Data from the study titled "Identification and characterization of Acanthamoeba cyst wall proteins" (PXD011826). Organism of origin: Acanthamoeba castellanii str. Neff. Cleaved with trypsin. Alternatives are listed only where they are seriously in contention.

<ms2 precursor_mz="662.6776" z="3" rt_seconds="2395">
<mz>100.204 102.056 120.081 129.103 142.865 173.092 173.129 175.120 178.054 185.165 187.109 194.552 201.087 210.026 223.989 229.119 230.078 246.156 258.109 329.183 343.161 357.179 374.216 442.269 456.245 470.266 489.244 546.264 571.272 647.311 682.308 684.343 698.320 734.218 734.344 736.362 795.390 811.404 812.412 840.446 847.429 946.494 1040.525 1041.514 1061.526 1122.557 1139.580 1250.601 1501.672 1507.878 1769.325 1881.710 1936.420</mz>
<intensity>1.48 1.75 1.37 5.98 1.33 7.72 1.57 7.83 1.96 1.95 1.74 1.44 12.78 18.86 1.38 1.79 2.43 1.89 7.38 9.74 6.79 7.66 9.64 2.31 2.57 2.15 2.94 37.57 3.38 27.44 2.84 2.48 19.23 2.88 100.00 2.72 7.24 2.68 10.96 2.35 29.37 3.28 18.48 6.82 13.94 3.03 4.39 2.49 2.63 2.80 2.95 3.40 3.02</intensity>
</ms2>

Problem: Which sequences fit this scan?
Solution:
  AEGVIDNLLDVISTGDQAR 0.99

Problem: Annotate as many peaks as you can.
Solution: 102.06 is imm. E | 173.09 is a2 | 175.12 is y1 | 201.09 is b2 | 229.12 is int(ID) | 230.08 is int(DN) | 246.16 is y2 | 258.11 is b3 | 329.18 is a4 | 343.16 is int(IDN) | 357.18 is b4 | 374.22 is y3 | 442.27 is a5 | 456.25 is int(IDNL) | 470.27 is b5 | 489.24 is y4 | 546.26 is y5 | 647.31 is y6 | 682.31 is b7-NH3 | 734.34 is y7 | 795.39 is b8-NH3 | 812.41 is b8 | 847.43 is y8 | 946.49 is y9 | 1040.53 is b10 | 1061.53 is y10

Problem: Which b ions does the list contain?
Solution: b2, b3, b4, b5, b8 and b10.

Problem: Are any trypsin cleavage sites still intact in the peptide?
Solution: Count: 0.

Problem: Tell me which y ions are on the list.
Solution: y1, y2, y3, y4, y5, y6, y7, y8, y9 and y10.